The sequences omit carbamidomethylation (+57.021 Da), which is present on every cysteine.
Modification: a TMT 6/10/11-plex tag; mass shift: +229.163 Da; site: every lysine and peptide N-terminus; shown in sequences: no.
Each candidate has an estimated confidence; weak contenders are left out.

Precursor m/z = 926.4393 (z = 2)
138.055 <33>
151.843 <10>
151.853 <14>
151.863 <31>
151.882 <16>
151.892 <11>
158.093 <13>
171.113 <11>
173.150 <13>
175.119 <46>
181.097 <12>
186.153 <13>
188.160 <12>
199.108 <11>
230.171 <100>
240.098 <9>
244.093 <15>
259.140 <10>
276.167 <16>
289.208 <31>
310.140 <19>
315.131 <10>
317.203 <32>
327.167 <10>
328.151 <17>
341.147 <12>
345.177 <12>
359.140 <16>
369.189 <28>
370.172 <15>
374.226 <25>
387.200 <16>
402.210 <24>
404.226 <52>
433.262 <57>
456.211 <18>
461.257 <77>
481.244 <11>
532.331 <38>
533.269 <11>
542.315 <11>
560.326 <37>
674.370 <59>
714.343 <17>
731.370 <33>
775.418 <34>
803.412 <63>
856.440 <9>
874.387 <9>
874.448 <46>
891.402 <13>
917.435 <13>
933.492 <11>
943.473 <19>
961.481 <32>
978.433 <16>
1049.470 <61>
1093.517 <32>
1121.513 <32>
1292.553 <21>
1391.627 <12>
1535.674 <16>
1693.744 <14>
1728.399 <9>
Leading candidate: SGSVNEASCPTEQTR (high, 99%)
Mods: only the fixed ones
Elemental formula: C70[13C]4H123N22[15N]O30S
Calculated mass: 1850.8631 Da
Precursor mass error: +0.5 ppm
Intensity explained: 80%
Backbone bonds with an ion: 13 of 14
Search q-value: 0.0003
Source protein: Transmembrane protein 151B (Tmem151b, D3ZQW5)
Identified fragments: 158.093: y1-17, 171.113: int. PT-28, 175.119: y1, 181.097: int. PT-18, 199.108: int. PT, 230.171: cleaved tag, 244.093: int. NE, 259.140: y2-17, 276.167: y2, 289.208: a1, 310.140: int. PTE-18, 315.131: int. NEA, 317.203: b1, 328.151: int. PTE, 359.140: int. CPT, 374.226: b2, 387.200: y3-17, 404.226: y3, 433.262: a3, 456.211: int. PTEQ, 461.257: b3, 532.331: a4, 533.269: y4, 542.315: b4-18, 560.326: b4, 674.370: b5, 714.343: y6-17, 731.370: y6, 775.418: a6, 803.412: b6, 856.440: b7-18, 874.448: b7, 891.402: y7, 917.435: prec-18^2, 933.492: a8, 943.473: b8-18, 961.481: b8, 978.433: y8, 1049.470: y9, 1093.517: a9, 1121.513: b9, 1292.553: y11, 1391.627: y12, 1535.674: y14

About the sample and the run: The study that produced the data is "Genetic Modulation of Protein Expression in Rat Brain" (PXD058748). Sample species: Rattus norvegicus. Sample details: material: whole brain. The proteins underwent trypsin digestion. Precursors were fragmented using HCD; instrument: Orbitrap Fusion.